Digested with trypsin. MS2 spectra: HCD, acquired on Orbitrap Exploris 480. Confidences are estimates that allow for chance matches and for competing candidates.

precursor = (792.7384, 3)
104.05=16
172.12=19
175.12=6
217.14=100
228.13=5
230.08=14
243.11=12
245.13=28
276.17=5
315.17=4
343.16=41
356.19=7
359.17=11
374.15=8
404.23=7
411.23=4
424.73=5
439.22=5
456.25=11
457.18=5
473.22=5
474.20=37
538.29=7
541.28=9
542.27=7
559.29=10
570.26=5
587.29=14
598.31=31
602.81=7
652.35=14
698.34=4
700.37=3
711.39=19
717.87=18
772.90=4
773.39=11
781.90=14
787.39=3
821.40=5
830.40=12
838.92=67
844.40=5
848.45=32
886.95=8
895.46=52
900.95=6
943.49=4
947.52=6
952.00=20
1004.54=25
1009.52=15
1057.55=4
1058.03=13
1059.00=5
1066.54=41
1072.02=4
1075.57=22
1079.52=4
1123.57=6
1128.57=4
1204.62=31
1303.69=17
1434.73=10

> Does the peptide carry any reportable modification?
No, nothing to report.

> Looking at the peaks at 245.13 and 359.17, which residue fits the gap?
gap=114.04; residue=asparagine (N); residue mass=114.04

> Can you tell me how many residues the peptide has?
21 residues in total.

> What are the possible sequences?
MINDLINQMVEAGVHLGHQTR
Probability: 99%

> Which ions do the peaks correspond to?
a2: 217.14
y15++: 838.92
y16++: 895.46
y19++: 1066.54
int(IND): 343.16
b4: 474.20
y7: 848.45
y5: 598.31
y11: 1204.62
b2: 245.13
y9: 1004.54
y10: 1075.57
y17++: 952.00
y6: 711.39
y13++: 717.87
y12: 1303.69
Imm-M: 104.05
y18++: 1009.52
y12++: 652.35
y14++: 781.90
int(ND): 230.08
b5: 587.29
y19-NH3++: 1058.03
int(NQ): 243.11
y15-NH3++: 830.40
y14-NH3++: 773.39
b3: 359.17
y13: 1434.73
a5: 559.29
y4: 541.28
int(NQM): 374.15
y16-NH3++: 886.95
y11++: 602.81
int(INQ): 356.19
y10++: 538.29
y3: 404.23
y1: 175.12
y8: 947.52
b5-NH3: 570.26
int(NQMV): 473.22
y7++: 424.73
int(IN): 228.13
y2: 276.17
b4-NH3: 457.18
y14-H2O++: 772.90
y17-NH3++: 943.49
b6: 700.37

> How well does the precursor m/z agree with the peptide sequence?
Against the calculated m/z of 792.7352, the error is +4.0 ppm.

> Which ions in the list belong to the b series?
b2, b3, b4, b5 and b6.